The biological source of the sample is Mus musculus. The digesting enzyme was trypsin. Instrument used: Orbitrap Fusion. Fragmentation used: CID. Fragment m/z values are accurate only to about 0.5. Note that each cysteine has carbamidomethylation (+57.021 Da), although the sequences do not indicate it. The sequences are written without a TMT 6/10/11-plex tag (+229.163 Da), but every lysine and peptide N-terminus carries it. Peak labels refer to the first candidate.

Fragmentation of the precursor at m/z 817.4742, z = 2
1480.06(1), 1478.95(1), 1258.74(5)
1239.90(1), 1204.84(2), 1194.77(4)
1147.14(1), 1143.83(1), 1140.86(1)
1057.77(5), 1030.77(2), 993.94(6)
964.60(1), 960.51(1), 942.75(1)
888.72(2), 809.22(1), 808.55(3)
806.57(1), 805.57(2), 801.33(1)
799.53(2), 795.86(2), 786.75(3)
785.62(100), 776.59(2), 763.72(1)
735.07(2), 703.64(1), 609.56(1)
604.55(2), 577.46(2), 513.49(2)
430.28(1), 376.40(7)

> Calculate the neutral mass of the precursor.
1632.934 Da. Working: subtract the proton mass 1.00728 from the m/z, then multiply by 2.

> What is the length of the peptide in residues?
A total of 10 residues.

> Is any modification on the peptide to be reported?
Yes, namely oxidation on M3.

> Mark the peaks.
376.40 [y1+], 604.55 [y3+], 1057.77 [y7+], 577.46 [b3+], 1258.74 [b9+], 808.55 [p-H2O++]

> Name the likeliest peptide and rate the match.
TVM[Oxidation]PAWVIDK [99%]

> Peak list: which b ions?
b3 and b9.